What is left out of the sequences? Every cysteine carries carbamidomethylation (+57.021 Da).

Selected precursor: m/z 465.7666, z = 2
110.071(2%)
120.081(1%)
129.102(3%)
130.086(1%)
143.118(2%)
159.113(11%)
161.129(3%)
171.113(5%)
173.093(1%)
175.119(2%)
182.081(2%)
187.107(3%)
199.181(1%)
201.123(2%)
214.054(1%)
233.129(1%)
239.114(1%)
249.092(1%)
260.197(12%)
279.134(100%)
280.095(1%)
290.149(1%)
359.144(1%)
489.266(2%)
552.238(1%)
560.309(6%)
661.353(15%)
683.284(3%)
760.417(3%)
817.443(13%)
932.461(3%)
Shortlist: none found

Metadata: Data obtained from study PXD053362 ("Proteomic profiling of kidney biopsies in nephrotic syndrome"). Species of origin: Homo sapiens. Sample details: material: laser-microdissected kidney biopsy tissue (FFPE); clinical group: idiopathic nephrotic syndrome. Protease: trypsin. The spectra come from Orbitrap Exploris 480, and fragmentation was by HCD.